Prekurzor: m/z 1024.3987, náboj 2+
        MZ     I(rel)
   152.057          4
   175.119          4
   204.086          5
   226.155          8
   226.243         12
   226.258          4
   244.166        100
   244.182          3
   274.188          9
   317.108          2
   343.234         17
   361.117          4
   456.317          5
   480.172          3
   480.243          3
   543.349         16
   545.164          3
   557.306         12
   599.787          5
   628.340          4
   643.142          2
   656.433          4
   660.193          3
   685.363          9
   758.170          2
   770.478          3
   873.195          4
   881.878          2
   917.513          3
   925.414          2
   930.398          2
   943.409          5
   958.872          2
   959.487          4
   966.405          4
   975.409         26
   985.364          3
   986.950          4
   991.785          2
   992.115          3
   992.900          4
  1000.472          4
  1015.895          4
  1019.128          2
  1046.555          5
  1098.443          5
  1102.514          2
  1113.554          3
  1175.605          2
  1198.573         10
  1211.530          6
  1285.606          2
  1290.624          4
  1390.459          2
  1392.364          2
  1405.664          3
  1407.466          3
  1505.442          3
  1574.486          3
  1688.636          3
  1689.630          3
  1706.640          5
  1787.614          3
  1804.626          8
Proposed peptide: MGGDS[Phospho]DDDEEM[Oxidation]NLSLVPK [99%]
Modifications: phosphorylation on S5 and oxidation on M11 | Calculated monoisotopic mass: 2046.7799 Da | Mass error: +1.4 ppm | Matched intensity: 59% | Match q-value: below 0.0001 | Order not shown by the fragments: G2-D4, S5-D6, P17-K18
Peak assignments: {"244.166": "y2", "975.409": "precursor-H3PO4++", "343.234": "y3", "543.349": "y5", "226.155": "y2-H2O", "1804.626": "b16", "1706.640": "b16-H3PO4", "456.317": "y4", "1046.555": "y9", "1290.624": "y11", "656.433": "y6", "873.195": "b8", "361.117": "b4", "1407.466": "b13-H3PO4", "1787.614": "b16-NH3", "770.478": "y7", "1505.442": "b13", "917.513": "y8", "660.193": "b7-H3PO4", "545.164": "b6-H3PO4", "758.170": "b7", "1392.364": "b12", "643.142": "b6", "958.872": "y17++", "1175.605": "y10"}

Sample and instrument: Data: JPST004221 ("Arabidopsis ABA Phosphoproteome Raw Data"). Species of origin: Arabidopsis thaliana. Experimental condition: strain: Col-0; genotype: wild type; material: root; treatment: abscisic acid (ABA); dose: 50 µM; time: 0 min; extract: phosphopeptide enrichment (HAMMOC). The protein sample was treated with trypsin for digestion. MS2 spectra: HCD, acquired on Q Exactive.